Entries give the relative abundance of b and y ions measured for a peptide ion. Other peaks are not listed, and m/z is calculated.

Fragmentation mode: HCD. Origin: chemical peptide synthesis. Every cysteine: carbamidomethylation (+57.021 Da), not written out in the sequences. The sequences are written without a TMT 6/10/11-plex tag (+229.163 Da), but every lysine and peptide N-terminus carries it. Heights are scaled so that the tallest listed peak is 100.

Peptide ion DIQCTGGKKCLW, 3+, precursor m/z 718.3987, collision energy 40
205.097	3	y1
318.181	2	y2
345.197	100	b1
458.281	26	b2
586.340	22	b3
596.867	1	y5^2
625.378	2	y6^2
653.889	4	y7^2
659.863	2	b8^2
704.413	4	y8^2
746.370	7	b4
784.428	3	y9^2
835.470	6	y4
847.418	4	b5
848.457	4	y10^2
904.440	2	b6
904.999	4	y11^2
961.461	2	b7
1306.771	2	y7
1567.849	1	y9

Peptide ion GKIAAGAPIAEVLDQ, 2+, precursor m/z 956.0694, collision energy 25
147.076	1	y1
262.103	2	y2
375.187	4	y3
474.256	2	y4
514.337	12	b7^2
562.863	3	b8^2
603.298	1	y5
619.405	18	b9^2
644.450	2	b2
654.924	19	b10^2
674.336	1	y6
719.445	82	b11^2
757.534	4	b3
768.979	100	b12^2
825.521	44	b13^2
828.571	4	b4
883.035	75	b14^2
884.472	6	y8
899.608	5	b5
1027.666	16	b7
1237.803	4	b9
1308.840	2	b10
1437.883	3	b11
1536.951	2	b12

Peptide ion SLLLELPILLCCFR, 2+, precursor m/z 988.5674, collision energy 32
175.119	17	y1
317.202	28	b1
322.187	3	y2
430.286	43	b2
482.218	5	y3
543.370	61	b3
642.249	8	y4
656.454	39	b4
755.333	8	y5
785.497	83	b5
868.417	9	y6
898.581	69	b6
981.501	4	y7
995.634	3	b7
1078.554	100	y8
1108.718	11	b8
1191.638	39	y9
1221.802	8	b9
1320.680	44	y10
1334.886	5	b10
1433.764	41	y11
1546.848	26	y12
1659.932	11	y13
1802.016	3	b13

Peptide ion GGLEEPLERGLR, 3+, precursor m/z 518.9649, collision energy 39
175.119	28	y1
251.166	16	y4^2
287.192	3	b1
288.203	2	y2
315.688	3	y5^2
344.213	12	b2
345.224	13	y3
372.230	2	y6^2
420.756	100	y7^2
457.297	35	b3
485.277	19	y8^2
501.326	2	y4
549.799	2	y9^2
586.340	54	b4
605.835	4	b9^2
606.341	5	y10^2
630.368	1	y5
634.346	4	b10^2
634.852	5	y11^2
690.888	8	b11^2
715.382	42	b5
743.452	1	y6
840.505	3	y7
925.519	1	b7
1054.562	1	b8